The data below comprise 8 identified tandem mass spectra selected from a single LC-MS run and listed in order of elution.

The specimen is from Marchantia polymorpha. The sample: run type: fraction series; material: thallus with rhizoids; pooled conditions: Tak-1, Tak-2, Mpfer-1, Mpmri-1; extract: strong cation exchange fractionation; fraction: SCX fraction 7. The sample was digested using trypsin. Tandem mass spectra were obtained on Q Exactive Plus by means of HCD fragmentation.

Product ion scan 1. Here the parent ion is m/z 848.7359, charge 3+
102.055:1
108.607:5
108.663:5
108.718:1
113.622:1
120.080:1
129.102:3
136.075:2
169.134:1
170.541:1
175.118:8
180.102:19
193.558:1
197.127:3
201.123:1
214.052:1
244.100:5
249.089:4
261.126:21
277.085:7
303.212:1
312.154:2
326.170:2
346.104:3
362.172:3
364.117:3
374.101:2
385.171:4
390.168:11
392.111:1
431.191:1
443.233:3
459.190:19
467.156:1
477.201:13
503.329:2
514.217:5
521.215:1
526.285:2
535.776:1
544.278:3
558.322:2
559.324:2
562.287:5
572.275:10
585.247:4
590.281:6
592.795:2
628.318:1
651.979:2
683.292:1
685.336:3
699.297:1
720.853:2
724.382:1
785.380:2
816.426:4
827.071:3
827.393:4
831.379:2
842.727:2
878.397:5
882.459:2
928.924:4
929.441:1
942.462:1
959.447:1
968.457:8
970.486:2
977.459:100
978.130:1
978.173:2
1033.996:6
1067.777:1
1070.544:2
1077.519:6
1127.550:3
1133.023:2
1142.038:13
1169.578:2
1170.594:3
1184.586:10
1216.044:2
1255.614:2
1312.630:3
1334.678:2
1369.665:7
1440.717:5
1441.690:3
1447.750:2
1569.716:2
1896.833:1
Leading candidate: IM(ox)ESIPTGEEAGGAGGTSSYESLKR at M+1, 99%
Formula: C105H171N29O42S; Cleavages seen: 18 of 24; Neutral mass: 2543.186 Da (M+1 peak)
Explained peaks: 977.459 y20(2+), 261.126 b2, 459.190 b4-18, 1142.038 y23(2+), 477.201 b4, 390.168 b3, 1184.586 y11, 572.275 b5-18, 175.118 y1, 968.457 y20-18(2+), 1369.665 y14, 277.085 internal M(ox)E, 590.281 b5, 1033.996 y21(2+), 1077.519 y22(2+), 562.287 a5, 878.397 y18(2+), 1440.717 y15, 385.171 internal PTGE, 827.393 b8-18, 249.089 internal M(ox)E-28, 585.247 internal PTGEEA, 928.924 y19(2+), 1312.630 y13, 827.071 precursor-64(3+), 685.336 y14(2+), 1127.550 y10, 346.104 internal M(ox)ES-18, 197.127 b2-64, 362.172 a3, 364.117 internal M(ox)ES, 1133.023 y23-18(2+), 503.329 y4, 1070.544 y9, 785.380 y16(2+), 1255.614 y12, 882.459 y7, 526.285 b5-64, 720.853 y15(2+), 592.795 y11(2+), 842.727 precursor-17(3+), 136.075 immonium Y, 326.170 b3-64, 724.382 b7-64, 628.318 y12(2+), 303.212 y2, 535.776 y9(2+), 102.055 immonium E, 201.123 internal SI

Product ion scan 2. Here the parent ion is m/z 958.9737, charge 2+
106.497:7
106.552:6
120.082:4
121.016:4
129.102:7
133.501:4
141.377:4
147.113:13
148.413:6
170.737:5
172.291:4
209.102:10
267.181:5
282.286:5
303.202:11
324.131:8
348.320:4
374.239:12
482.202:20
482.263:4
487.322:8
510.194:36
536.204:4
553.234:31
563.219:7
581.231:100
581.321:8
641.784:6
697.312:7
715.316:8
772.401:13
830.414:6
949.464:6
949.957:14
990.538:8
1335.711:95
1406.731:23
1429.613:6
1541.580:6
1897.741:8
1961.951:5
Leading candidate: AGEDHAPTFTSSVEIAGVK at M+1, 90%
Formula: C83H130N22O30; Cleavages seen: 8 of 18; Protein match: DRBM domain-containing protein (AXG93_3756s1210, A0A176VI63); Neutral mass: 1915.933 Da (M+1 peak)
Explained peaks: 581.231 b6, 1335.711 y13, 510.194 b5, 553.234 a6, 1406.731 y14, 482.202 a5, 949.957 precursor-17(2+), 772.401 y15(2+), 147.113 y1, 374.239 y4, 303.202 y3, 209.102 internal HA, 715.316 b14(2+), 324.131 internal DHA, 990.538 y10, 487.322 y5, 563.219 b6-18, 129.102 y1-18, 949.464 precursor-18(2+), 641.784 b13-18(2+), 1429.613 b14, 120.082 immonium F

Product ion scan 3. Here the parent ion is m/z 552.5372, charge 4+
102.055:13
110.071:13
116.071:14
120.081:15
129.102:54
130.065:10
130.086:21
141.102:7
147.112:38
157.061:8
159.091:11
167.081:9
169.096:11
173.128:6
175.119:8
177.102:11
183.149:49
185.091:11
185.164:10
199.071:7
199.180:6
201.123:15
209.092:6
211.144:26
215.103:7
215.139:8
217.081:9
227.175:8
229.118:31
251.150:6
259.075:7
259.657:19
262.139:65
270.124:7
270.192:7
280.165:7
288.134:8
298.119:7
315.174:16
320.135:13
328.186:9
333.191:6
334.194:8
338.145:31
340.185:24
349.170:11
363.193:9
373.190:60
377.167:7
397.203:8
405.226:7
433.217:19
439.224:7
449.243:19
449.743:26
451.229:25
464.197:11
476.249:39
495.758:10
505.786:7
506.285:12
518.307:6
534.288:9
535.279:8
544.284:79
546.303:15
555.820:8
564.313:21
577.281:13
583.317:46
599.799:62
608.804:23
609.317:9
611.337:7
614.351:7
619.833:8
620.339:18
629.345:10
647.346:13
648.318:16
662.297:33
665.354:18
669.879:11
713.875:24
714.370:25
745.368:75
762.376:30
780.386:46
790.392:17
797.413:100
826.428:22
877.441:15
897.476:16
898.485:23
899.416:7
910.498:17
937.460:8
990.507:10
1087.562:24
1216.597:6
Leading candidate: EAHLLTDPIEPSLKGEVDDK at M+1, 99%
Formula: C96H156N24O35; Cleavages seen: 14 of 19; Protein match: rhamnogalacturonan endolyase (AXG93_731s1150, A0A176VQJ8); Neutral mass: 2206.120 Da (M+1 peak)
Explained peaks: 544.284 y10(2+), 262.139 y2, 599.799 b11-18(2+), 129.102 y1-18, 183.149 internal PI-28, 780.386 b7, 476.249 y13(3+), 147.112 y1, 662.297 y6, 338.145 b3, 229.118 internal EV, 762.376 b7-18, 211.144 internal PI, 451.229 b4, 1087.562 y10, 713.875 y13(2+), 340.185 internal PIE, 608.804 b11(2+), 564.313 b5, 130.086 y1-17, 433.217 b4-18, 665.354 b6, 790.392 y7, 877.441 b8, 546.303 b5-18, 201.123 internal SL, 102.055 a1, 320.135 b3-18, 647.346 b6-18, 110.071 immonium H, 185.091 internal PS, 495.758 b9(2+), 217.081 internal TD, 167.081 internal PS-18, 363.193 y10(3+), 535.279 y10-18(2+), 227.175 internal LL, 215.139 internal LT, 377.167 y3, 439.224 b8(2+), 199.071 internal TD-18, 215.103 internal VD, 199.180 internal LL-28, 173.128 internal SL-28, 251.150 internal HL

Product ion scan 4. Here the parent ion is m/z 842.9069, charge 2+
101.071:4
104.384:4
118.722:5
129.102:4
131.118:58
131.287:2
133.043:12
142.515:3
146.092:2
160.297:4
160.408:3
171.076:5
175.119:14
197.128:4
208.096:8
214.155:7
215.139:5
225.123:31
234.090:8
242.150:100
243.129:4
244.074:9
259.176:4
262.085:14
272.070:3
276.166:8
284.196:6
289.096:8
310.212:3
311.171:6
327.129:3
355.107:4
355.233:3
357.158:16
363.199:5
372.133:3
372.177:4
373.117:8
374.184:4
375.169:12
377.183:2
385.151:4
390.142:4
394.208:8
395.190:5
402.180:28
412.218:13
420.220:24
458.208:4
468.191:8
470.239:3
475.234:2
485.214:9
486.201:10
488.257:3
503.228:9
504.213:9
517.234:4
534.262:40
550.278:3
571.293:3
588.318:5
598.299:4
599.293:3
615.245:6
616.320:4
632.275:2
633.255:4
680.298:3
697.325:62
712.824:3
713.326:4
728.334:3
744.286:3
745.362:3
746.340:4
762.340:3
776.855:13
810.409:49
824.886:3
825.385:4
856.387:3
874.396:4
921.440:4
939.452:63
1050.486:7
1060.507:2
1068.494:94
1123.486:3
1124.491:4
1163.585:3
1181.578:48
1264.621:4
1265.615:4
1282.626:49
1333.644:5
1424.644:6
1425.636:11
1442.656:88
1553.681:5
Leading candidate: LQC(cam)TLEELYNGSTR at M+1, 99%
Formula: C70H114N20O26S; Cleavages seen: 12 of 13; Neutral mass: 1683.799 Da (M+1 peak)
Explained peaks: 242.150 b2, 1068.494 y9, 1442.656 y12, 939.452 y8, 697.325 y6, 810.409 y7, 1282.626 y11, 1181.578 y10, 534.262 y5, 225.123 b2-17, 402.180 b3, 420.220 y4, 357.158 internal C(cam)TL-18, 262.085 internal C(cam)T, 175.119 y1, 776.855 y13-18(2+), 133.043 immonium C(cam), 375.169 internal C(cam)TL, 1425.636 y12-17, 486.201 b4-17, 244.074 internal C(cam)T-18, 485.214 b4-18, 503.228 b4, 504.213 internal C(cam)TLE, 276.166 y2, 289.096 internal QC(cam), 234.090 internal C(cam)T-28, 214.155 a2, 1050.486 y9-18, 1424.644 y12-18, 363.199 y3, 1553.681 y13-17, 215.139 internal TL, 101.071 immonium Q, 598.299 b5-18, 372.177 internal LEE, 385.151 b3-17, 921.440 y8-18, 374.184 a3, 874.396 b7, 713.326 y12-18(2+) iso1, 1265.615 y11-18 iso1, 1264.621 y11-18, 517.234 y5-17, 390.142 internal QC(cam)T, 197.128 internal TL-18, 712.824 y12-18(2+), 680.298 y6-17, 372.133 internal QC(cam)T-18, 856.387 b7-18, 728.334 b6-17, 475.234 a4

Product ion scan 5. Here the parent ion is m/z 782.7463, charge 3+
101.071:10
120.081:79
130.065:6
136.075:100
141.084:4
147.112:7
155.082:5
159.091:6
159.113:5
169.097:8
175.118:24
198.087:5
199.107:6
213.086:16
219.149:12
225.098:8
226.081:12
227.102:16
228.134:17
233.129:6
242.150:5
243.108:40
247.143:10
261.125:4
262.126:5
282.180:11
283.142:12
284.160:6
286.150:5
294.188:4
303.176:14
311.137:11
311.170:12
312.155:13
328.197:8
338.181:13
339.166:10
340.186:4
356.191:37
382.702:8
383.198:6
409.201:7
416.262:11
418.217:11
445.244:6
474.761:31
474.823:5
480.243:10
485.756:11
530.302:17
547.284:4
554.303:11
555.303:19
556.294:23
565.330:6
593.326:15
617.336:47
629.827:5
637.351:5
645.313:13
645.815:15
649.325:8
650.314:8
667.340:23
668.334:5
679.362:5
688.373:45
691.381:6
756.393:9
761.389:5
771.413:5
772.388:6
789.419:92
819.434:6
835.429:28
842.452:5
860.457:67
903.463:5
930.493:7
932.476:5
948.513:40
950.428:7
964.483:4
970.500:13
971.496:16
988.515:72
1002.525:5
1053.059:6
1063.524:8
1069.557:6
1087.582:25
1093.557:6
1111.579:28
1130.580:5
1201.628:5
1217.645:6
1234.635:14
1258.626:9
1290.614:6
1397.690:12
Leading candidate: QNIPDVPAIYFVQATASNIQR at M+1, 99%
Formula: C105H165N29O32; Cleavages seen: 16 of 20; Neutral mass: 2345.217 Da (M+1 peak)
Explained peaks: 136.075 immonium Y, 789.419 y7, 120.081 immonium F, 988.515 y9, 860.457 y8, 617.336 y5, 688.373 y6, 243.108 b2, 948.513 b9, 356.191 b3, 835.429 b8, 1111.579 b10, 1087.582 y10, 175.118 y1, 667.340 b6, 228.134 internal NI, 530.302 y4, 971.496 y9-17, 213.086 internal PD, 593.326 internal PDVPAI, 303.176 y2, 338.181 b3-18, 970.500 y9-18, 312.155 internal PDV, 283.142 internal YF-28, 226.081 b2-17, 219.149 internal FV-28, 485.756 y9-18(2+), 311.137 internal YF, 282.180 internal PAI, 416.262 y3, 101.071 a1, 339.166 b3-17, 480.243 internal PDVPA, 247.143 internal FV, 169.097 internal PA, 650.314 b6-17, 328.197 a3, 649.325 b6-18, 225.098 b2-18, 930.493 b9-18, 691.381 internal PAIYFV, 445.244 internal PAIY, 1093.557 b10-18, 772.388 y7-17, 842.452 y8-18, 242.150 internal IQ, 286.150 y2-17, 771.413 y7-18

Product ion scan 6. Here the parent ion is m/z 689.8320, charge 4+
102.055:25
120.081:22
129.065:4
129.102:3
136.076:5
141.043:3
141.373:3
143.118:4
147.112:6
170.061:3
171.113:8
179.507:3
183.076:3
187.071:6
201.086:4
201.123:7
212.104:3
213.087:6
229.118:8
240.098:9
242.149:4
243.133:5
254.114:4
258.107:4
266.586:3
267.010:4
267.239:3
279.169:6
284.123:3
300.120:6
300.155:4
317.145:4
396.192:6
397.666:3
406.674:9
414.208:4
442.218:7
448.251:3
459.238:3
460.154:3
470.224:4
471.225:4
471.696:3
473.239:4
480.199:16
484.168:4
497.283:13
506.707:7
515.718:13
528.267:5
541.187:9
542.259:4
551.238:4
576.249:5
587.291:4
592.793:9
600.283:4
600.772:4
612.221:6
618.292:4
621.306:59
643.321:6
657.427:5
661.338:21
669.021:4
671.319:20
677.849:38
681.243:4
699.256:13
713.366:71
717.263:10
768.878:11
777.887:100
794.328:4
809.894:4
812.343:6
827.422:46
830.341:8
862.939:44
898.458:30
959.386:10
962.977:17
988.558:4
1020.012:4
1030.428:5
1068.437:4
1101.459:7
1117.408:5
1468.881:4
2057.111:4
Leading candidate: EQGEDASIEAAVEAIGEC(cam)LREPAGPR at M+2, 99%
Formula: C113H184N34O44S; Cleavages seen: 14 of 25; Protein match: TPM domain-containing protein (AXG93_500s1020, A0A176WU07); Neutral mass: 2755.299 Da (M+2 peak)
Explained peaks: 777.887 y14(2+), 713.366 y13(2+), 621.306 y11(2+), 827.422 y15(2+), 862.939 y16(2+), 677.849 y12(2+), 898.458 y17(2+), 102.055 a1, 962.977 y18(2+), 699.256 b7-18, 497.283 y5, 768.878 y14-18(2+), 959.386 b9, 717.263 b7, 541.187 b5-18, 592.793 y10(2+), 240.098 b2-18, 229.118 internal VE, 171.113 internal AV, 830.341 b8, 201.123 internal SI, 1101.459 b11, 187.071 internal GE, 812.343 b8-18, 612.221 b6-18, 528.267 y9(2+), 243.133 internal IE, 1030.428 b10, 201.086 internal EA, 242.149 internal AAV, 258.107 b2, 300.155 internal AVE, 143.118 internal AV-28, 129.065 internal AG, 183.076 internal EA-18, 448.251 y8(2+)

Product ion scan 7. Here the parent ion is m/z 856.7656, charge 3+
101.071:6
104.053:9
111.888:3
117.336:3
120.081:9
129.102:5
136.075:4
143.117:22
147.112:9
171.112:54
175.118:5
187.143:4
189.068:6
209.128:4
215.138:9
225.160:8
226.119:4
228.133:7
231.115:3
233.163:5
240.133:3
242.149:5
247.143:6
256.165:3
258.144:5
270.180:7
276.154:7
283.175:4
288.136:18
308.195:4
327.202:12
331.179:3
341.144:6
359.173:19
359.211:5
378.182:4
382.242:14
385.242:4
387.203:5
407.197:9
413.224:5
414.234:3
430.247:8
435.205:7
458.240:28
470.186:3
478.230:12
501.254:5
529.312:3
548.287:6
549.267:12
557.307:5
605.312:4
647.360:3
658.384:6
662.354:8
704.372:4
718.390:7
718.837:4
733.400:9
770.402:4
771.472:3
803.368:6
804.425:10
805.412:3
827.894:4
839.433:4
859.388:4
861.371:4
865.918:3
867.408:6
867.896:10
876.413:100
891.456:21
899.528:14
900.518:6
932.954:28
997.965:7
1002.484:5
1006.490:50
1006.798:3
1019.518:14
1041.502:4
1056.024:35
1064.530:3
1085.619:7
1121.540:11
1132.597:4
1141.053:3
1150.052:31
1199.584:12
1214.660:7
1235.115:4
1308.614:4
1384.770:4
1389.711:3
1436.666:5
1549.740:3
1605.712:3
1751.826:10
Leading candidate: VAVGMVFLPQDEQLQSAALAAMEK + a sodium ion in place of a proton (+21.982 Da) (site open), 90%
Protein match: glutamate synthase (ferredoxin) (AXG93_3217s1470, A0A176VWF3); Neutral mass: 2567.275 Da
Explained peaks: 876.413 y16(2+), 171.112 b2, 1006.490 y18(2+), 1056.024 y19(2+), 1150.052 y21(2+), 932.954 y17(2+), 458.240 b5, 143.117 a2, 891.456 y9, 359.173 internal AVGM, 288.136 internal VGM, 1019.518 y10, 478.230 y4, 327.202 b4, 549.267 y5, 1199.584 y22(2+), 1121.540 y20(2+), 867.896 y16-17(2+), 804.425 y8, 1751.826 y16, 407.197 y3, 147.112 y1, 104.053 immonium M, 120.081 immonium F, 662.354 y6, 430.247 a5, 270.180 b3, 276.154 y2, 997.965 y18-17(2+), 435.205 internal GMVF, 228.133 internal AVG, 867.408 y16-18(2+), 247.143 internal VF, 189.068 internal GM, 101.071 immonium Q, 557.307 b6, 242.149 internal QL, 387.203 internal VGMV, 1002.484 y10-17, 501.254 y10-18(2+), 1436.666 b13, 258.144 y2-18, 129.102 y1-18, 1308.614 b12, 704.372 b7, 1132.597 y11, 378.182 internal MVF, 1235.115 y23(2+), 226.119 internal PQ, 827.894 y15(2+), 529.312 a6, 1389.711 y13, 1141.053 y21-18(2+), 231.115 internal MV, 256.165 internal AAL

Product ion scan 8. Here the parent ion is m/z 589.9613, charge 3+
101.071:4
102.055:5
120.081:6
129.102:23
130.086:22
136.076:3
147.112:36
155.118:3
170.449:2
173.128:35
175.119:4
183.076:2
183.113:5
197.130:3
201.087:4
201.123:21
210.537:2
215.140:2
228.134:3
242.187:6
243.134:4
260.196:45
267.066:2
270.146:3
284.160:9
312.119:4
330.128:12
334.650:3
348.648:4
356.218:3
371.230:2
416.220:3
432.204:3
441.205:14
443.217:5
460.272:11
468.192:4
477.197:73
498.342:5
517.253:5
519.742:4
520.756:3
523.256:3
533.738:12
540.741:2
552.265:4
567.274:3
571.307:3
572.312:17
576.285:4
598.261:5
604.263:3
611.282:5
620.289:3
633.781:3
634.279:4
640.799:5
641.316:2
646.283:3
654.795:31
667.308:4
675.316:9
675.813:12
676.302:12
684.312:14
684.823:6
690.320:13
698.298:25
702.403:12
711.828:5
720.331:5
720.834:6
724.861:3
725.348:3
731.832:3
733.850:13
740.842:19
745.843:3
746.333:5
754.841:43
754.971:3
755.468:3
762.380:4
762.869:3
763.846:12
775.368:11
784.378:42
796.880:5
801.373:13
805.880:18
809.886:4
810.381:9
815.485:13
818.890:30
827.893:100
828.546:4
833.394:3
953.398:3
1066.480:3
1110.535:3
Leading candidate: ISTVQEAADLIEAEIK and a calcium ion in place of two protons (+37.947 Da), position not fixed by the fragments, 90%
Protein match: Acyl carrier protein (AXG93_4697s1140, A0A176VNJ3); Neutral mass: 1766.862 Da
Explained peaks: 827.893 y15(2+), 260.196 y2, 784.378 y14(2+), 147.112 y1, 173.128 a2, 818.890 y15-18(2+), 129.102 y1-18, 130.086 y1-17, 201.123 b2, 684.312 y12(2+), 733.850 y13(2+), 815.485 y7, 330.128 internal EAE, 675.813 y12-17(2+), 702.403 y6, 460.272 y4, 775.368 y14-18(2+), 284.160 b3-18, 675.316 y12-18(2+), 242.187 y2-18, 611.282 y11-18(2+), 102.055 immonium E, 183.113 b2-18, 101.071 immonium Q, 201.087 internal EA, 552.265 y15(3+), 312.119 internal EAE-18, 243.134 internal IE, 523.256 y14(3+), 725.348 y13-17(2+), 1066.480 b10, 228.134 internal VQ, 953.398 b9, 1110.535 y10, 571.307 y5-18, 356.218 internal LIE, 620.289 y11(2+), 371.230 y3-18, 215.140 internal IE-28, 641.316 b6-17, 267.066 internal D(ca)L, 183.076 internal EA-18